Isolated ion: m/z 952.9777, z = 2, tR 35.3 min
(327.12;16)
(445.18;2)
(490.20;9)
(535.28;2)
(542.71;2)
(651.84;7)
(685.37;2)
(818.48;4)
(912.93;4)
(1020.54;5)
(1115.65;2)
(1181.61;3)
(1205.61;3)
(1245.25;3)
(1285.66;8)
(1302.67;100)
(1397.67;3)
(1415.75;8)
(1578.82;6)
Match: YYYLPNASDAVISATTR
Certainty: 90%
Calculated mass: 1903.9316 Da
Backbone bonds with an ion: 7 of 16
Precursor neutral mass: 1903.941 Da
Identified fragments:
m/z 535.28: y5
m/z 818.48: y8
m/z 1020.54: y10
m/z 1205.61: y12
m/z 1302.67: y13
m/z 651.84: y13++
m/z 1415.75: y14
m/z 1578.82: y15
m/z 490.20: b3
m/z 1285.66: y13-NH3

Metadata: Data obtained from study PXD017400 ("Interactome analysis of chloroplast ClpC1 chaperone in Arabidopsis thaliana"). Organism: Arabidopsis thaliana. Experimental condition: material: rosette leaf, StrepTactin affinity eluate. Proteins were digested with trypsin. The instrument used was Q Exactive.